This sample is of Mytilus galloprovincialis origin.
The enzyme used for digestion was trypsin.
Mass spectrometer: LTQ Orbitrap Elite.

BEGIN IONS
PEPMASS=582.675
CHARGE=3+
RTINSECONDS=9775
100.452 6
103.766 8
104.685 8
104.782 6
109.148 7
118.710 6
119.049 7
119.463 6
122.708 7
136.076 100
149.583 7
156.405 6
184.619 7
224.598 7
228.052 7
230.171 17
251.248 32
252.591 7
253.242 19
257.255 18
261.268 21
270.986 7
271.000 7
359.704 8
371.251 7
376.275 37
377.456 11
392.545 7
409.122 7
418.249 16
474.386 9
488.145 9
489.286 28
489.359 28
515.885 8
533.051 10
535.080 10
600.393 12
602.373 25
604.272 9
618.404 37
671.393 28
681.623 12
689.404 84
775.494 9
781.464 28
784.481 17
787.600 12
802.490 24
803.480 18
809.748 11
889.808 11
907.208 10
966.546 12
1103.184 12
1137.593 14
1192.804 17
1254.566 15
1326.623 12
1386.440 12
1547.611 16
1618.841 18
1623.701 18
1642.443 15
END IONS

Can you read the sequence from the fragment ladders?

A neutral mass of 1745.003 Da follows from the precursor at m/z 582.675 with charge 3+.

y ions in order from the C-terminus, measured from water plus a proton (19.018):
y1 376.275: +357.257 = K(+229.16)
y2 489.359: +113.084 = L/I
y3 618.404: +129.045 = E
y4 781.464: +163.060 = Y
Interval from the last y ion to the full peptide (MH+): 964.55 = an open gap

b ladder (N-terminus first), start = proton (1.007):
b2 418.249: +417.242 = a gap, perhaps G + M, or S + T, after taking off the terminal +229.16
b3 489.286: +71.037 = A
b4 602.373: +113.087 = L/I
b5 689.404: +87.031 = S
b6 802.490: +113.086 = L/I

From b 802.490, y 781.464 and the neutral mass: 163.06 = Y

Together the steps give [gap 417.242]ALSLYYELK(tmt), with each open stretch written as its mass. Read L as L or I.

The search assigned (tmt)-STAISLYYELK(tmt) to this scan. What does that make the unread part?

417.242 = (tmt)-ST (calculated 417.243)
The peptide's calculated mass is 1745.002 Da.

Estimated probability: 99%
Fragment ions:
  136.076 immonium Y
  230.171 intact tag
  376.275 y1
  418.249 b2
  489.286 b3
  489.359 y2
  600.393 y3-H2O
  602.373 b4
  618.404 y3
  671.393 b5-H2O
  689.404 b5
  781.464 y4
  784.481 b6-H2O
  802.490 b6